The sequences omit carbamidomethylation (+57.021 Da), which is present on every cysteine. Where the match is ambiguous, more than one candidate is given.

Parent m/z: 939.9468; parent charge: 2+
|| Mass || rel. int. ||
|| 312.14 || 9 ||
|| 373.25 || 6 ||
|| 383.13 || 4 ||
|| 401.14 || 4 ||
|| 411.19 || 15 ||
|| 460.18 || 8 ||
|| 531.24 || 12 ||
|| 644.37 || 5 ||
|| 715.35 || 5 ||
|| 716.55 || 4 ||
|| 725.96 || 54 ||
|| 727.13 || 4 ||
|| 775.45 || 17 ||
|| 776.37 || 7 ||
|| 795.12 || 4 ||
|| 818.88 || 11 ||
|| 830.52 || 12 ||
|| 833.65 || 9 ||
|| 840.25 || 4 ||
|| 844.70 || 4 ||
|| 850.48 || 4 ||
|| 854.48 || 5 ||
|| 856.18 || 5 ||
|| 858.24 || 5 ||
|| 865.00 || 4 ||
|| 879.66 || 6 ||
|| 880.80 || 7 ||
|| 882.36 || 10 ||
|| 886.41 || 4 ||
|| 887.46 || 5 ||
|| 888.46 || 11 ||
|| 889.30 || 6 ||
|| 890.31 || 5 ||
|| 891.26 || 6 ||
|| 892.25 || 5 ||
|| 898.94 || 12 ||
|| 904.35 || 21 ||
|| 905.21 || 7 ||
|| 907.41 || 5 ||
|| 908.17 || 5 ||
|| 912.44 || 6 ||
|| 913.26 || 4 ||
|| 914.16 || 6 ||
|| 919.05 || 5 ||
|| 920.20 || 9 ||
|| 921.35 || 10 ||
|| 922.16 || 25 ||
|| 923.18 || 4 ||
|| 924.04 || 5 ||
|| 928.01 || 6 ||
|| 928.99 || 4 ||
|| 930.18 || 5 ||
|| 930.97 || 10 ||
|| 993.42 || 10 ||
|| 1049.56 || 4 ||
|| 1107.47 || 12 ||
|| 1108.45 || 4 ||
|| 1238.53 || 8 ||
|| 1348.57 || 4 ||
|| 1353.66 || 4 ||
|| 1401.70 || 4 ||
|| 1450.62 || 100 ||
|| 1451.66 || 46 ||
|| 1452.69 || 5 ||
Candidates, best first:
#1 LESVPDMNYDALASTPR, 0.99
Modified residues: none | Elemental formula: C80H127N21O29S | Monoisotopic mass: 1877.8829 Da | Explained intensity: 58% | Backbone bonds with an ion: 13 of 16 | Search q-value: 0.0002 | Measured neutral mass: 1877.879 Da
Peaks accounted for: 312.14 is b_3-H2O | 373.25 is y_3 | 401.14 is a_4 | 411.19 is b_4-H2O | 460.18 is y_4 | 531.24 is y_5 | 644.37 is y_6 | 715.35 is y_7 | 725.96 is y_13²⁺ | 775.45 is y_14²⁺ | 818.88 is y_15²⁺ | 830.52 is y_8 | 886.41 is b_8 | 930.97 is p-H2O²⁺ | 993.42 is y_9 | 1049.56 is b_9 | 1107.47 is y_10 | 1108.45 is y_10 M+1 | 1238.53 is y_11 | 1348.57 is b_12 | 1353.66 is y_12 | 1401.70 is b_13-H2O | 1450.62 is y_13 | 1451.66 is y_13 M+1

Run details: Digestion enzyme: trypsin. Fragment ions were generated by CID. Fragment tolerance: 0.5 m/z.